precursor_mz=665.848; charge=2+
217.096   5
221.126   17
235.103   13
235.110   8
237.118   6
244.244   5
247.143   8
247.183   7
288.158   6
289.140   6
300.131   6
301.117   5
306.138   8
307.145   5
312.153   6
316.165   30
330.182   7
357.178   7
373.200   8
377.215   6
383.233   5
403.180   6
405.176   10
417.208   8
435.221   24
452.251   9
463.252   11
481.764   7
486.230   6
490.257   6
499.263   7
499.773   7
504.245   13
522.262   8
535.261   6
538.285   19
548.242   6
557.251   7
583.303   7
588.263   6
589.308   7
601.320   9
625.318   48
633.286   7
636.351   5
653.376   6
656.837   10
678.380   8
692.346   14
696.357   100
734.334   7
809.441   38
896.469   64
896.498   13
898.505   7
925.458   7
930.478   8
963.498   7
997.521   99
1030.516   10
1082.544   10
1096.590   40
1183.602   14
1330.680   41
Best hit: FSVTSLASYEVK
Est. probability: 0.99
Matched intensity: 64%
Bond coverage: 8 of 11
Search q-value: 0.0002
Peak assignments:
696.357,y6
997.521,y9
896.469,y8
625.318,y5
1330.680,parent
1096.590,y10
809.441,y7
316.165,b3-H2O
435.221,b4
538.285,y4
1183.602,y11
504.245,b5-H2O
656.837,parent-H2O^2
235.110,b2
417.208,b4-H2O
522.262,b5
499.263,y9^2
583.303,y11-H2O^2
490.257,y9-H2O^2
217.096,b2-H2O

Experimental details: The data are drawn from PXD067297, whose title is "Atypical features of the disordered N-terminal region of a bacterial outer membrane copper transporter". The sample analysed here came from Caulobacter vibrioides NA1000. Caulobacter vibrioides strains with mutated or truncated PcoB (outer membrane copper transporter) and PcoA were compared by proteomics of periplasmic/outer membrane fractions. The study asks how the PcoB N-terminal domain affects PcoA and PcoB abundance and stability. Experimental condition: strain: NA1000; medium: PYE. The enzyme used for digestion was trypsin. Recorded on timsTOF Pro.